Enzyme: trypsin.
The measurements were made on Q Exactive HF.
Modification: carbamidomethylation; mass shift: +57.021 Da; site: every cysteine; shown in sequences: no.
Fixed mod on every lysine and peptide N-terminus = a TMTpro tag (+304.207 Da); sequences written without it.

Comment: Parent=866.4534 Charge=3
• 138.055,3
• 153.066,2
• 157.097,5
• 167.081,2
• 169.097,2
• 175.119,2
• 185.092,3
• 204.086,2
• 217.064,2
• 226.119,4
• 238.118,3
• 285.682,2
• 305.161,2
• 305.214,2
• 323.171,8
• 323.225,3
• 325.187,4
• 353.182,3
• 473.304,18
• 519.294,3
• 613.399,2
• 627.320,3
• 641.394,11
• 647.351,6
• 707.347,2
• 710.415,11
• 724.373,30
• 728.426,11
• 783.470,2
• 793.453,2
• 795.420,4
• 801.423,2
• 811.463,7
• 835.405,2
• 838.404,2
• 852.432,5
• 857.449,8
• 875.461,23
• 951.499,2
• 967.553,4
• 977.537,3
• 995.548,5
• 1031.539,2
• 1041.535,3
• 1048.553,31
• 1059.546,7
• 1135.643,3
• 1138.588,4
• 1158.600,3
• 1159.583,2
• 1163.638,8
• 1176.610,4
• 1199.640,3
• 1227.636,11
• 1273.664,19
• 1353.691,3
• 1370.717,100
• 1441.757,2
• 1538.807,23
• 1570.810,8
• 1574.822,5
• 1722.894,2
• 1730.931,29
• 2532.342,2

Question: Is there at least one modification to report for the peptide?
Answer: Yes. On the peptide: oxidation on M6.

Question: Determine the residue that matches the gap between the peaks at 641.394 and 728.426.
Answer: Spacing 87.032 -> serine (S), residue mass 87.032.

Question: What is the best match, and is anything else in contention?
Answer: PAPASM[+15.9949]PSPAPPQPVQPGPPGGSR (confidence 99%)

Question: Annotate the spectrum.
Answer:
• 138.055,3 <?>
• 153.066,2 <?>
• 157.097,5 <int. PS-CO>
• 167.081,2 <int. PS-H2O>
• 169.097,2 <int. AP>
• 175.119,2 <y(1)>
• 185.092,3 <int. PS>
• 204.086,2 <?>
• 217.064,2 <?>
• 226.119,4 <int. PQ>
• 238.118,3 <?>
• 285.682,2 <?>
• 305.161,2 <y(7)-H2O++>
• 305.214,2 <whole tag>
• 323.171,8 <int. PPQ>
• 323.225,3 <?>
• 325.187,4 <int. QPV>
• 353.182,3 <int. PSPA>
• 473.304,18 <b(2)>
• 519.294,3 <int. PPQPV>
• 613.399,2 <a(4)>
• 627.320,3 <y(7)>
• 641.394,11 <b(4)>
• 647.351,6 <int. PPQPVQ>
• 707.347,2 <y(8)-NH3>
• 710.415,11 <b(5)-H2O>
• 724.373,30 <y(8)>
• 728.426,11 <b(5)>
• 783.470,2 <?>
• 793.453,2 <?>
• 795.420,4 <?>
• 801.423,2 <?>
• 811.463,7 <b(6)-CH4SO>
• 835.405,2 <y(9)-NH3>
• 838.404,2 <?>
• 852.432,5 <y(9)>
• 857.449,8 <b(6)-H2O>
• 875.461,23 <b(6)>
• 951.499,2 <y(10)>
• 967.553,4 <?>
• 977.537,3 <?>
• 995.548,5 <b(8)-CH4SO>
• 1031.539,2 <?>
• 1041.535,3 <b(8)-H2O>
• 1048.553,31 <y(11)>
• 1059.546,7 <b(8)>
• 1135.643,3 <?>
• 1138.588,4 <b(9)-H2O>
• 1158.600,3 <y(12)-H2O>
• 1159.583,2 <y(12)-NH3>
• 1163.638,8 <b(10)-CH4SO>
• 1176.610,4 <y(12)>
• 1199.640,3 <a(10)>
• 1227.636,11 <b(10)>
• 1273.664,19 <y(13)>
• 1353.691,3 <y(14)-NH3>
• 1370.717,100 <y(14)>
• 1441.757,2 <y(15)>
• 1538.807,23 <y(16)>
• 1570.810,8 <?>
• 1574.822,5 <?>
• 1722.894,2 <y(18)>
• 1730.931,29 <?>
• 2532.342,2 <?>

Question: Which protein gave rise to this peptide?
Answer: Rabphilin-3A (Rph3a, P47709), residues 280 to 303.

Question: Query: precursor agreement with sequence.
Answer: The deviation from the calculated m/z of 866.4537 is -0.3 ppm.

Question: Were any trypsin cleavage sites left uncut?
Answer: It has none.

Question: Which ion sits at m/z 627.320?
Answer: The peak at m/z 627.320 is y(7): the last 7 residues (GPPGGSR), charge 1+.